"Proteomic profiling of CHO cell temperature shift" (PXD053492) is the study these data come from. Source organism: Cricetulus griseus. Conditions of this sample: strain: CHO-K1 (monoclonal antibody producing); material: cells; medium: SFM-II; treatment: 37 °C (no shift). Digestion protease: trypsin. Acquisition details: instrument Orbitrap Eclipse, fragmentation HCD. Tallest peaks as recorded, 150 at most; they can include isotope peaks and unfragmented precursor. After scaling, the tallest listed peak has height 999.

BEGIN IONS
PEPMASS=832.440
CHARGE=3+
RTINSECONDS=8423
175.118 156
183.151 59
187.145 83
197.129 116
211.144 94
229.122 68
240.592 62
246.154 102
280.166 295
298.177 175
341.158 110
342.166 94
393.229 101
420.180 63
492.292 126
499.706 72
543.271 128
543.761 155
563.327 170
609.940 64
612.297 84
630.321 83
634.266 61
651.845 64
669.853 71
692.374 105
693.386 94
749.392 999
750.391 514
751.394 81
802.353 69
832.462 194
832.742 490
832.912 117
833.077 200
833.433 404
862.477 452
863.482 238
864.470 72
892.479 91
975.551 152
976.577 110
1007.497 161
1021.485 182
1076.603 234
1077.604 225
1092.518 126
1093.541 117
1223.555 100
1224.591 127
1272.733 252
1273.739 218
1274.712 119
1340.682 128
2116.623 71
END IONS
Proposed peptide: WTAISALEYGMPVTLIGEAVFAR
Match confidence: 99%
Calculated mass: 2494.2930 Da
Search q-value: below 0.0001
Matched peaks: 175.12 y1 | 246.15 y2 | 393.23 y3 | 492.29 y4 | 563.33 y5 | 692.37 y6 | 749.39 y7 | 862.48 y8 | 975.55 y9 | 1076.60 y10 | 1272.73 y12 | 630.32 b6 | 1092.52 b10 | 1223.56 b11 | 693.39 y13-H2O++ | 341.16 b3-H2O | 197.13 PV internal | 280.17 PVT-H2O internal | 298.18 PVT internal | 750.39 y7 isotope | 751.39 y7 2nd isotope | 863.48 y8 isotope | 1077.60 y10 isotope | 1273.74 y12 isotope